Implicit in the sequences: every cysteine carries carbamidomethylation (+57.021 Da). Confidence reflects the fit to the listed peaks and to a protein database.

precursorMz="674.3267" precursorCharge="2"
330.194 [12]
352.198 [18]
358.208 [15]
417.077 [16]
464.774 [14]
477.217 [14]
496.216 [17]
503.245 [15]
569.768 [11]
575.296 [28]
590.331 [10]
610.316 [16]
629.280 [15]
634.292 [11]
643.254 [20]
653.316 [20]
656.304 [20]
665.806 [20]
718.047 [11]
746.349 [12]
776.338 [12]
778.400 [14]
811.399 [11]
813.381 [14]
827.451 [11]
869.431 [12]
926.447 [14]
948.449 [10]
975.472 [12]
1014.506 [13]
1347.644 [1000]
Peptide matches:
1. RQDTAALDGNMR	60%
2. another sequence or form	40%
Measured neutral mass: 1346.639 Da
Peaks accounted for: 477.217: y4, 948.449: y9, 665.806: prec-NH3^2, 1347.644: prec

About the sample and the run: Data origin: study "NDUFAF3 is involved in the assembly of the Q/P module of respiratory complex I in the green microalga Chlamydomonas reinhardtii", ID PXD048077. Species: Chlamydomonas reinhardtii. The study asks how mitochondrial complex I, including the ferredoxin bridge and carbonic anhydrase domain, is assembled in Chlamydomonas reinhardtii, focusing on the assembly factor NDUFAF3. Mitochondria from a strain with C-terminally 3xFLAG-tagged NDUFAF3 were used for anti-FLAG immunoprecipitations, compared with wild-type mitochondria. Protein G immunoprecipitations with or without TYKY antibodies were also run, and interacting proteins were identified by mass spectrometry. Experimental condition: material: purified mitochondria; extract: immunoprecipitation eluate. Proteins were cut into peptides with trypsin. Mass spectrometer: Q Exactive.